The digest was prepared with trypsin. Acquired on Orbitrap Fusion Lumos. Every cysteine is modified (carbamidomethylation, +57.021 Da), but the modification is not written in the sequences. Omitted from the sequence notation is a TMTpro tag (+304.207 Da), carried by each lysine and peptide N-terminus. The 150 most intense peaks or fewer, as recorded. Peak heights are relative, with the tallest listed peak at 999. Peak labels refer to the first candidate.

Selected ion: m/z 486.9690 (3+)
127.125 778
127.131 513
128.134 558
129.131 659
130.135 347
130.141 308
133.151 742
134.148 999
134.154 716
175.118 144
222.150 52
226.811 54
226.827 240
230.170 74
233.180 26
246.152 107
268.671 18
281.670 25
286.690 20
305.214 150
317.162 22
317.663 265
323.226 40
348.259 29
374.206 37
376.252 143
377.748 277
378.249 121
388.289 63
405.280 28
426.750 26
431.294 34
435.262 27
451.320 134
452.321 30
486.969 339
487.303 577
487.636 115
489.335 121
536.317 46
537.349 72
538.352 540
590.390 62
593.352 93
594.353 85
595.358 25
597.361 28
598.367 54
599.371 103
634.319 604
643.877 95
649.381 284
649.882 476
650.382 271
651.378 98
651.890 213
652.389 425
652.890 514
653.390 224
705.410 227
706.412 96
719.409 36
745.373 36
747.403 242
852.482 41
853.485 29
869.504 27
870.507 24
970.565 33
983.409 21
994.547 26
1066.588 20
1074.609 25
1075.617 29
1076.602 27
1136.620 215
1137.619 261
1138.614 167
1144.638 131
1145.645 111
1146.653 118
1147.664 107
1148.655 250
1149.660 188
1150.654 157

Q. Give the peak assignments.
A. 175.118 y1; 377.748 y3^2+; 435.262 y4^2+; 970.565 y5; 376.252 b1; 489.335 b2; 705.410 b4; 852.482 b5; 426.750 y4-NH3^2+; 348.259 a1; 486.969 prec^3+; 305.214 whole tag; 127.125 tag reporter; 127.131 tag reporter; 128.134 tag reporter; 129.131 tag reporter; 130.135 tag reporter; 130.141 tag reporter; 133.151 tag reporter; 134.148 tag reporter; 134.154 tag reporter; 378.249 y3^2+ isotope; 487.303 prec^3+ isotope; 487.636 prec^3+ 2nd isotope; 706.412 b4 isotope; 853.485 b5 isotope

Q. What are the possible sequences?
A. ALTDFKR, firm, 99%

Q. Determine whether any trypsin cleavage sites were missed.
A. missed=1; after K6.